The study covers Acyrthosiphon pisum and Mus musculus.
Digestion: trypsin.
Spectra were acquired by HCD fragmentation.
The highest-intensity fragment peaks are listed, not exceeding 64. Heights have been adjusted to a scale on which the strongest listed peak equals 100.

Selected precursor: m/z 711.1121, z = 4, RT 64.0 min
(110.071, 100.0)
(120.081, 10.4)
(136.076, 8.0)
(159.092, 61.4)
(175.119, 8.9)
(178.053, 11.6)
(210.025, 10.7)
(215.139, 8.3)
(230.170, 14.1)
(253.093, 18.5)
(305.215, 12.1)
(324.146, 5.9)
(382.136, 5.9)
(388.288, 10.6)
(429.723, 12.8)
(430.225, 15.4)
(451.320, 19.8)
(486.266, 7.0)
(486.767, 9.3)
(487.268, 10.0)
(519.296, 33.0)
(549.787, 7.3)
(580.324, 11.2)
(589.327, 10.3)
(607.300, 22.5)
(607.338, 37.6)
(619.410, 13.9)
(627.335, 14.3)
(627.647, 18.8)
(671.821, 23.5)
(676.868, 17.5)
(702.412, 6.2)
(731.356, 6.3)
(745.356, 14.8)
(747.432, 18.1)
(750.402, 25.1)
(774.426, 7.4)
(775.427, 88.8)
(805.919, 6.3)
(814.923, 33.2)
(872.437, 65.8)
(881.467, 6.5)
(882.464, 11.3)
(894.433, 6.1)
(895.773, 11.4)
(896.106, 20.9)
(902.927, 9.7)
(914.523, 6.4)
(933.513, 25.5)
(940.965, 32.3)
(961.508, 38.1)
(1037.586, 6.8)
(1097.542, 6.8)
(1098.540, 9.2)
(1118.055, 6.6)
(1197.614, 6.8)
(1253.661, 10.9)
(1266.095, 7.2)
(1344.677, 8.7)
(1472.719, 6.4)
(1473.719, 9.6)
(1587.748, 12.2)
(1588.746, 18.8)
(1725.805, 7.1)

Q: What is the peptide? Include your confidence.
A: [TMTpro]-TNSPAWHDEFVTDVC[Carbamidomethyl]NGRK[TMTpro], almost certain

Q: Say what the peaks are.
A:
110.07	immonium H
120.08	immonium F
159.09	immonium W
253.09	internal HD
305.22	whole tag
324.15	internal WH
382.14	internal HDE
451.32	y1
519.30	y6^2
549.79	b7^2
589.33	b3-H2O
607.30	b8^2
607.34	b3
627.34	y8^2
627.65	y13^3
671.82	b9^2
676.87	y9^2
745.36	b10^2
747.43	a5
750.40	y10^2
775.43	b5
805.92	y11-H2O^2
814.92	y11^2
872.44	y12^2
902.93	b13^2
933.51	a6
940.97	y13^2
961.51	b6
1037.59	y6
1118.06	y16^2
1253.66	y8

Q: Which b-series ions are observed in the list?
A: b3, b5, b6, b7, b8, b9, b10 and b13.

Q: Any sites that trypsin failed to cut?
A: Yes, 1: after R18.